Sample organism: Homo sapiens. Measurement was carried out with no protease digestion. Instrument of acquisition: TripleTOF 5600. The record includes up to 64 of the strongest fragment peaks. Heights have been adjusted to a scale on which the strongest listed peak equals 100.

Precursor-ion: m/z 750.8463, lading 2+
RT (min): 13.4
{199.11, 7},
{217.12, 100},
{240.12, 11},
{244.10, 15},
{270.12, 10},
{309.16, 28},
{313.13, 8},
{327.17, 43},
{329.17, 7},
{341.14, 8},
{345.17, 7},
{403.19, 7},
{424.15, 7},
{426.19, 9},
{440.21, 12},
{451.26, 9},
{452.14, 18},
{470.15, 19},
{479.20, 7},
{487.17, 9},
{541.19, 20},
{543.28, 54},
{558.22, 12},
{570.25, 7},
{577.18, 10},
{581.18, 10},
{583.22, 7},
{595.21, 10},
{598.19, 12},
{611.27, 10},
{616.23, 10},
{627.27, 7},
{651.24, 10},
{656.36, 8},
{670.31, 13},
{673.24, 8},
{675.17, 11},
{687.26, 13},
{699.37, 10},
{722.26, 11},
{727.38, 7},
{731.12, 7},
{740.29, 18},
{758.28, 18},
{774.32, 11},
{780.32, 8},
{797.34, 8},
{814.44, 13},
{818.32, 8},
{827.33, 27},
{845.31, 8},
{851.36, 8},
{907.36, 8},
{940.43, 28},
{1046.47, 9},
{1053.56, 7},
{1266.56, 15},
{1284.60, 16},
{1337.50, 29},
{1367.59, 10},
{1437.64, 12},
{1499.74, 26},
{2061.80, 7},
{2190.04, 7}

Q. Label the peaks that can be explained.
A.
| m/z | ion |
|---|---|
| 217.12 | y2 +PT |
| 345.17 | y3 +Q |
| 543.28 | y5 +PT |
| 656.36 | y6 +L |
| 814.44 | y8 +AS |
| 244.10 | b2 +EN |
| 616.23 | b6 |
| 687.26 | b7 +A |
| 758.28 | b8 +A |
| 845.31 | b9 +S |
| 1284.60 | b13 |
| 199.11 | y2-H2O |
| 327.17 | y3-H2O |
| 470.15 | b4-H2O |
| 541.19 | b5-H2O |
| 598.19 | b6-H2O |
| 740.29 | b8-H2O |
| 827.33 | b9-H2O |
| 940.43 | b10-H2O |
| 1266.56 | b13-H2O |

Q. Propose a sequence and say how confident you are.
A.
1. ENEDAGAASLPTQPT [0.99]

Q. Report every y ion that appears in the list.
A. y2, y3, y5, y6 and y8.

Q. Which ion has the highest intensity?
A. m/z: 217.12 | Ion: y2 | Description: the last 2 residues (PT), charge 1+